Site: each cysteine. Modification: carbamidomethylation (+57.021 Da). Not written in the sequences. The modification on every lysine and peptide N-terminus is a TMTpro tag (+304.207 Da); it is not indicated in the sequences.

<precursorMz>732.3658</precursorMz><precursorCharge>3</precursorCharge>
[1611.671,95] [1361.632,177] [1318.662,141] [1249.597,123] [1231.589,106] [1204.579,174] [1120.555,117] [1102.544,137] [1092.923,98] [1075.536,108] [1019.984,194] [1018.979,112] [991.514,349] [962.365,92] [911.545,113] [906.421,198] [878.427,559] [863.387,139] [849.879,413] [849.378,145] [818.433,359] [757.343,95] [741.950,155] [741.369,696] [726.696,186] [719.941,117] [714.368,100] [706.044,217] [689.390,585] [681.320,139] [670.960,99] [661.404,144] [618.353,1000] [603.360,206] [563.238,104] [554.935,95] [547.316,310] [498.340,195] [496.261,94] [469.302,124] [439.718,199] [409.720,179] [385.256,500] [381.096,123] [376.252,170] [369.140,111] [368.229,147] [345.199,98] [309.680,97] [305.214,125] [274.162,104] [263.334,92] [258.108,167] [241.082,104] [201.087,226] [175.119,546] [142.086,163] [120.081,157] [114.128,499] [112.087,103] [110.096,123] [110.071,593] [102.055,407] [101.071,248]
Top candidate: AGGGAAEQEELHY[Phospho]IPIR
P(correct): 0.99
Modifications: phosphorylation on Y13 | Molecular formula: C87[13C]7H149N24[15N]2O32P | Mass error: +0.5 ppm | Bonds covered: 13 of 16 | Protein: Serine/threonine-protein kinase Nek9 (NEK9, Q8TD19) | Species: Homo sapiens
Fragment annotation:
175.119 → y1
385.256 → y3
498.340 → y4
741.369 → y5
878.427 → y6
439.718 → y6++
991.514 → y7
496.261 → y7++
1120.555 → y8
1249.597 → y9
376.252 → b1
547.316 → b4
618.353 → b5
689.390 → b6
818.433 → b7
1075.536 → b9
1204.579 → b10
849.378 → b13++
368.229 → y3-NH3
1102.544 → y8-H2O
1231.589 → y9-H2O
726.696 → p-NH3+++
201.087 → AE internal
258.108 → EQ internal
381.096 → HY[Phospho] internal
101.071 → imm Q
102.055 → imm E
110.071 → imm H
112.087 → imm R-NH3
305.214 → cleaved tag

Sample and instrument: The sample was taken from Homo sapiens. Cleavage enzyme: trypsin. Fragmentation was carried out by HCD, with Orbitrap Exploris 480 as the instrument.